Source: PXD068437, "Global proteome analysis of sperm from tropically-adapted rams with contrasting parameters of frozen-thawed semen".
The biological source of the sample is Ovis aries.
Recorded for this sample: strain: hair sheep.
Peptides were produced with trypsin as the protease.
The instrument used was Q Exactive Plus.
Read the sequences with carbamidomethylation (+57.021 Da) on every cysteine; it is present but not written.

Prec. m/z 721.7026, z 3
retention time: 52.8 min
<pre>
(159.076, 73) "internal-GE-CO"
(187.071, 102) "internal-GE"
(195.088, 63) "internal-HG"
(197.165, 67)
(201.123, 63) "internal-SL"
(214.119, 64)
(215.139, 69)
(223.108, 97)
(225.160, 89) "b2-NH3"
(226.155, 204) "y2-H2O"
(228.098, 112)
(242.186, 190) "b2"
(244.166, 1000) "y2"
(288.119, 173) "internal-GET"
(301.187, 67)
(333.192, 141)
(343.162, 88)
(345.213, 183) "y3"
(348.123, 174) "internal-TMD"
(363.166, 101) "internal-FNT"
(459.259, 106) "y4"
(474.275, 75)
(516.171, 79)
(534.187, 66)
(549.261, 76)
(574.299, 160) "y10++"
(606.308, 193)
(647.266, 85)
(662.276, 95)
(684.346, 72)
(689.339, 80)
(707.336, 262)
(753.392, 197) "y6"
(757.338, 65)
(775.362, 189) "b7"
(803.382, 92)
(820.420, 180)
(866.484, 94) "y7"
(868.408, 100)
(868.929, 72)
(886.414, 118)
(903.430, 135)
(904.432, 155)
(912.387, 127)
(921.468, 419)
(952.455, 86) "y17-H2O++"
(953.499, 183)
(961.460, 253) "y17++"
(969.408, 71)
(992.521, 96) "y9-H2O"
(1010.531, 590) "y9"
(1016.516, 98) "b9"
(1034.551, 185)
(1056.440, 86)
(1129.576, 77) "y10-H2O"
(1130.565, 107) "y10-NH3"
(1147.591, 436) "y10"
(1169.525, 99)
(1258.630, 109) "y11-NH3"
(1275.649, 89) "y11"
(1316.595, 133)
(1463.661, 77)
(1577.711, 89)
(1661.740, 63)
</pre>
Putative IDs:
* LKGETMDLQHGSLFFNTPK (confidence 99%)
Mods: none | Chemical formula: C97H151N25O29S | Calculated monoisotopic mass: 2162.0830 Da | Matched intensity: 55% | Cleavages seen: 10 of 18 | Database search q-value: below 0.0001 | Stretches of unproven order: L1-K2, G3-D7, G11-S12, P18-K19